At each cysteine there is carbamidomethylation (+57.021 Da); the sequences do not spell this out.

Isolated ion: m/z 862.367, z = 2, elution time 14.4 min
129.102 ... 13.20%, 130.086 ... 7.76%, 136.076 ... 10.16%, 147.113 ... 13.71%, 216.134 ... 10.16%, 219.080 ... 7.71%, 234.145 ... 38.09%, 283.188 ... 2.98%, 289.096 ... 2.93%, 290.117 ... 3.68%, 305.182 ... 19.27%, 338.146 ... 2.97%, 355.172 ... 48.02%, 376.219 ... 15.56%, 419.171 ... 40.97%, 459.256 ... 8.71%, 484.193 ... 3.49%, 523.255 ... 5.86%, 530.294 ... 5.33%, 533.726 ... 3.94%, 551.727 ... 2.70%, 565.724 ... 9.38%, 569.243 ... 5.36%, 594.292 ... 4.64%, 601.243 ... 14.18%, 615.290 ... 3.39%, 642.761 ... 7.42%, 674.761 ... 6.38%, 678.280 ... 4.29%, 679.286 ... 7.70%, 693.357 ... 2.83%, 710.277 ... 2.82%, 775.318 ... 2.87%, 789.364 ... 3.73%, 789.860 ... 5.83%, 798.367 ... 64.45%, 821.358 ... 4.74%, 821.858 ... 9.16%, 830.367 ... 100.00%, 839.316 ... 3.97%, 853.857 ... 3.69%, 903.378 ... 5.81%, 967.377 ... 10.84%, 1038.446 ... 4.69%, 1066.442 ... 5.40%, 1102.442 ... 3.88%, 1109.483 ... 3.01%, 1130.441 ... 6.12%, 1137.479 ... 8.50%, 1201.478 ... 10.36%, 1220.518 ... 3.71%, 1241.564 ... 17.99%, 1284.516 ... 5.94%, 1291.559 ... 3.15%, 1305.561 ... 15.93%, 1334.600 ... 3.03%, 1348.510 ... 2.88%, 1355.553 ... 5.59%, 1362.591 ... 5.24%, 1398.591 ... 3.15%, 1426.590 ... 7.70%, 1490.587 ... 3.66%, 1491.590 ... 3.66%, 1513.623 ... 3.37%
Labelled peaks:
y_1-H2O 129.102
y_1-NH3 130.086
imm. Y 136.076
y_1 147.113
y_2-H2O 216.134
y_2 234.145
internal AM(+15.99)A 290.117
y_3 305.182
b_3-CH4SO 355.172
y_4 376.219
b_3 419.171
y_5-CH4SO 459.256
b_7^2 484.193
y_5 523.255
y_6-CH4SO 530.294
b_8^2 565.724
y_6 594.292
b_9^2 601.243
b_5-CH4SO 615.290
b_10^2 674.761
b_5 679.286
y_7-CH4SO 693.357
b_11^2 710.277
y_13-H2O^2 775.318
precursor-CH4SO^2 830.367
b_6 839.316
precursor-NH3^2 853.857
b_7-CH4SO 903.378
b_7 967.377
b_8-CH4SO 1066.442
a_8 1102.442
b_8 1130.441
b_9-CH4SO 1137.479
b_9 1201.478
y_11-CH4SO 1241.564
b_10-CH4SO 1284.516
y_11 1305.561
b_10 1348.510
b_11-CH4SO 1355.553
b_12-CH4SO 1426.590
b_12 1490.587
b_12+i 1491.590
b_13-CH4SO 1513.623
Proposed peptides:
- RM(+15.99)DPYCQYAM(+15.99)AASK (0.99)
Elemental formula: C71H110N20O24S3
Theoretical neutral mass: 1722.7164 Da
Cleavages seen: 10 of 13
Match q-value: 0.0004
From protein: 3-oxoacyl-[acyl-carrier-protein] synthase 2 (Cthe_0932, A3DDY7)
Location: 69-82
Measured neutral mass: 1722.719 Da
Residues whose order the peaks leave open: R1-D3, P4-Y5

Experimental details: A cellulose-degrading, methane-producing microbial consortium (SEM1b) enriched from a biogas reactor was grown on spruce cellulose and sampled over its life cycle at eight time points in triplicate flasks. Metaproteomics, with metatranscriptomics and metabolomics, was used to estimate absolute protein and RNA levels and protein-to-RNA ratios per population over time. Recorded for this sample: organism: SEM1b microbial consortium (Ruminiclostridium thermocellum, Coprothermobacter proteolyticus, Methanothermobacter thermautotrophicus and others); material: cells from culture; medium: spruce cellulose medium; time: 38 h. The proteins were cleaved with trypsin. The peptide ions were fragmented by HCD; the mass spectrometer was Q Exactive.